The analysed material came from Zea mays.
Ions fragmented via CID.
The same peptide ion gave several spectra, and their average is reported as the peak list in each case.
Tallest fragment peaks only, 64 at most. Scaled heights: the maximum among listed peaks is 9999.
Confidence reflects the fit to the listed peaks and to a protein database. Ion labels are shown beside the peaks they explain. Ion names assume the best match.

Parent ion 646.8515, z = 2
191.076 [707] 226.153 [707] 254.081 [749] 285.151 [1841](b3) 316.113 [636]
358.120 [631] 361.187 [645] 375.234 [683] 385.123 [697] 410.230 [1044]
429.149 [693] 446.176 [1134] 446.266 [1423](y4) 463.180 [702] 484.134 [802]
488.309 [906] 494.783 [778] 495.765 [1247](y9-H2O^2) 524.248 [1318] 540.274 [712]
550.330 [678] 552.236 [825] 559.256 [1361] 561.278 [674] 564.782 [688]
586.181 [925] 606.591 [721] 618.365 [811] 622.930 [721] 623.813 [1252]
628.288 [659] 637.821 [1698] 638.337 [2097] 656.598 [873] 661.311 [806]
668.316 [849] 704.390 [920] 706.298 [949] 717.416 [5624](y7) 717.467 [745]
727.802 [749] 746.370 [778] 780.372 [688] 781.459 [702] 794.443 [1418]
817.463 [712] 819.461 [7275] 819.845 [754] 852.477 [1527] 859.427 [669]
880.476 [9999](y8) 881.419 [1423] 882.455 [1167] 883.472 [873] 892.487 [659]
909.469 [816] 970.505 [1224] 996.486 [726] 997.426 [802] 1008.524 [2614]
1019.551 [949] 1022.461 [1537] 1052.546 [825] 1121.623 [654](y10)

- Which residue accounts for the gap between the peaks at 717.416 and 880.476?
  The gap is 163.060, which matches tyrosine (Y), residue mass 163.063.

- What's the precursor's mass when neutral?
  Mass (neutral) 1291.688 Da, computed as (m/z − 1.00728) × 2.

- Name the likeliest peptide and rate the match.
  - GNLQYASLSALR (firm)

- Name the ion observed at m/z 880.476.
  m/z: 880.476 | Ion: y8 | Description: the last 8 residues (YASLSALR), charge 1+